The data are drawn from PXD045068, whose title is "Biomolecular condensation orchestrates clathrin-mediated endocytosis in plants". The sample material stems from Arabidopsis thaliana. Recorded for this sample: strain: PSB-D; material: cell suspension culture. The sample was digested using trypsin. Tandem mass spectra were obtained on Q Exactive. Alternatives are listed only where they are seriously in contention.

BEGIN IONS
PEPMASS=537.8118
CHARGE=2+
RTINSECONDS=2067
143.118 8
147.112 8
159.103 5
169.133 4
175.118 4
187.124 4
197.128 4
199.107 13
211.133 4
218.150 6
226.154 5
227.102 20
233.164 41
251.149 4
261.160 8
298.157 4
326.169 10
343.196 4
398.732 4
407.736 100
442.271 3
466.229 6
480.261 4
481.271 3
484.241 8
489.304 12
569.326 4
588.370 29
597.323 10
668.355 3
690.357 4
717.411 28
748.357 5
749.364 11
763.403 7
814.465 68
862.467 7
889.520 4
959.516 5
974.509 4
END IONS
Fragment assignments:
  147.112 y1
  218.150 y2
  489.304 y5
  588.370 y6
  717.411 y7
  814.465 y8
  407.736 y8(2+)
  481.271 y9(2+)
  261.160 b2
  398.732 y8-18(2+)
  233.164 a2
  199.107 PE-28 internal
  227.102 PE internal
  326.169 PEV internal
  343.196 SALA internal
  484.241 PEVSA internal
  597.323 PEVSAL internal
Ranking: {"LFPEVSALAK": "99%"}
Molecular formula: C51H83N11O14
Precursor error: -2.8 ppm
Intensity explained: 77%
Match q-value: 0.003